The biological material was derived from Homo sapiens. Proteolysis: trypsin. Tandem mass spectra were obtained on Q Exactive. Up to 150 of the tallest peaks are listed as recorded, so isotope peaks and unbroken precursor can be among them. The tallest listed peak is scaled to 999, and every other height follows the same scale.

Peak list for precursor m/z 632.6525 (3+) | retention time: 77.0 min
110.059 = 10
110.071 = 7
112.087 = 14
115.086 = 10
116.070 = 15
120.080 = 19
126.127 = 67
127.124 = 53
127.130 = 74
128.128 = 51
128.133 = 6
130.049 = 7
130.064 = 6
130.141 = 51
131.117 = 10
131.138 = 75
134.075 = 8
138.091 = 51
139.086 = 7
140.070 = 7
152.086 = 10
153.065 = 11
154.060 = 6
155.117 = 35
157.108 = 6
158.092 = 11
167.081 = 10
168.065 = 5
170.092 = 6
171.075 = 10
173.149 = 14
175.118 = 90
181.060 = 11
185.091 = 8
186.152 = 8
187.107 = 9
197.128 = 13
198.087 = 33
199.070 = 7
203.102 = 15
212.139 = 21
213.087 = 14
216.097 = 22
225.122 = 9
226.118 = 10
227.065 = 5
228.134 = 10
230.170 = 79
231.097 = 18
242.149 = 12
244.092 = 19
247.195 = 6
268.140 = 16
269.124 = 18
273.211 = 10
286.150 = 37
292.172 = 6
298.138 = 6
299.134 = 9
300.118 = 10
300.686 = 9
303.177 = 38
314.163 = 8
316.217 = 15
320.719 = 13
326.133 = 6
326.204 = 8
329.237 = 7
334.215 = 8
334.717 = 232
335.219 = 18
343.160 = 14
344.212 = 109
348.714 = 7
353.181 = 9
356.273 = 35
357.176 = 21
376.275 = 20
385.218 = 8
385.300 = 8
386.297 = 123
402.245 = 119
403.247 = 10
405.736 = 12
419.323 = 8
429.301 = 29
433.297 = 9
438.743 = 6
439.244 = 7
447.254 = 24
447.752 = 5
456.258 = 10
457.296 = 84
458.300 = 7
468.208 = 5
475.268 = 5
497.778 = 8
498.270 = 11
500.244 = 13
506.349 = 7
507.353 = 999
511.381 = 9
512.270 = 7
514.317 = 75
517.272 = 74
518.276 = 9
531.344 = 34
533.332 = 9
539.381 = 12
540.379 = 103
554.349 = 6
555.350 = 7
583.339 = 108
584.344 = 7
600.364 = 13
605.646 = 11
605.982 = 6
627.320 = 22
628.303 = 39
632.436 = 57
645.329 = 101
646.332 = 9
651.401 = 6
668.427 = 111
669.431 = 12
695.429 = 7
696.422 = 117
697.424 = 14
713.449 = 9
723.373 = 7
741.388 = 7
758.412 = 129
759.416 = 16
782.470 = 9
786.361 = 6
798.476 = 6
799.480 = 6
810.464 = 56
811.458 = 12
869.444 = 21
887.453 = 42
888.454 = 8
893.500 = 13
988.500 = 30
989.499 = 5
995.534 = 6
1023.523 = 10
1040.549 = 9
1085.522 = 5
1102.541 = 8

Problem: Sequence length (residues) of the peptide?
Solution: 14 residues.

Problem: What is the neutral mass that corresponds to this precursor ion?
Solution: It is 1894.936 Da, since (m/z − 1.00728) × 3 gives that value.

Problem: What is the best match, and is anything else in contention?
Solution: [TMT6plex]-NLGS[Phospho]INTELQDVQR [99%]

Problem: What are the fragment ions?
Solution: 758.412 -> y6, 402.245 -> y3, 696.422 -> b5-H3PO4, 344.212 -> b1, 583.339 -> b4-H3PO4, 645.329 -> y5, 175.118 -> y1, 457.296 -> b2, 230.170 -> intact tag, 514.317 -> b3, 131.138 -> tag reporter, 517.272 -> y4, 127.130 -> tag reporter, 126.127 -> tag reporter, 810.464 -> b6-H3PO4, 127.124 -> tag reporter, 130.141 -> tag reporter, 128.128 -> tag reporter, 887.453 -> y7, 628.303 -> y5-NH3, 303.177 -> y2, 286.150 -> y2-NH3, 988.500 -> y8, 429.301 -> a2, 627.320 -> y5-H2O, 869.444 -> y7-H2O, 357.176 -> internal LQD, 759.416 -> y6 iso1, 316.217 -> a1, 112.087 -> Imm-R-NH3, 343.160 -> internal QDV, 697.424 -> b5-H3PO4 iso1, 500.244 -> y4-NH3, 158.092 -> y1-NH3, 403.247 -> y3 iso1, 518.276 -> y4 iso1, 1040.549 -> b8-H3PO4, 646.332 -> y5 iso1, 314.163 -> y5-H2O^2+, 385.218 -> y3-NH3, 1102.541 -> y9, 888.454 -> y7 iso1, 741.388 -> y6-NH3, 458.300 -> b2 iso1, 584.344 -> b4-H3PO4 iso1, 128.133 -> tag reporter, 157.108 -> y1-H2O, 1085.522 -> y9-NH3, 989.499 -> y8 iso1